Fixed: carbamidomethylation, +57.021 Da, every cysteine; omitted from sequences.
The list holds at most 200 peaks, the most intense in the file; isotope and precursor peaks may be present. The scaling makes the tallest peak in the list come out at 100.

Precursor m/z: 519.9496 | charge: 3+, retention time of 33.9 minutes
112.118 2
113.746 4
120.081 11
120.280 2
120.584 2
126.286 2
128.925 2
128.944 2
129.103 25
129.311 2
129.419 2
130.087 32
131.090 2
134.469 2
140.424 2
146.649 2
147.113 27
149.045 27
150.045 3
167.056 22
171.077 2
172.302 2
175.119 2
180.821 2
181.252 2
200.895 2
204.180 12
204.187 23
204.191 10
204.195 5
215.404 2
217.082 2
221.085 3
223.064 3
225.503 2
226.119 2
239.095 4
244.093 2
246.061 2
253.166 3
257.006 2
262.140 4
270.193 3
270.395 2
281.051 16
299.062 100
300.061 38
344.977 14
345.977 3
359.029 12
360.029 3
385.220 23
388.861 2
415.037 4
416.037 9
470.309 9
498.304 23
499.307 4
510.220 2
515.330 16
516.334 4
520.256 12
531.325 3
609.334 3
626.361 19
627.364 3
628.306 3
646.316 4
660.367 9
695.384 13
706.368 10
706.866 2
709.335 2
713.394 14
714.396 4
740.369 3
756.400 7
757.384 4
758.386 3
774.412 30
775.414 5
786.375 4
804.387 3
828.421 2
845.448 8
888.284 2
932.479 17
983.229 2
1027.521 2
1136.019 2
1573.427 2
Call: IRDLQSANERLDK 99%
Formula: C64H112N22O23
Mass error: -0.1 ppm
Explained intensity: 42%
Bond coverage: 10 of 12
Neutral mass: 1556.827 Da
Annotated peaks: {"130.087": "y1-NH3", "774.412": "y6", "147.113": "y1", "129.103": "y1-H2O", "498.304": "b4", "385.220": "b3", "626.361": "b5", "932.479": "y8", "713.394": "b6", "695.384": "b6-H2O", "706.368": "b12²⁺", "470.309": "a4", "660.367": "y5", "845.448": "y7", "756.400": "y6-H2O", "775.414": "y6 13C", "714.396": "b6 13C", "262.140": "y2", "499.307": "b4 13C", "757.384": "y6-NH3", "253.166": "b2-NH3", "531.325": "y4", "627.364": "b5 13C", "270.193": "b2", "609.334": "b5-NH3", "758.386": "y6-NH3 13C", "828.421": "y7-NH3", "1027.521": "b9", "706.866": "b12²⁺ 13C", "131.090": "y1-NH3 13C"}

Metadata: Proteins were proteolysed with trypsin. The mass spectrometer was Q Exactive.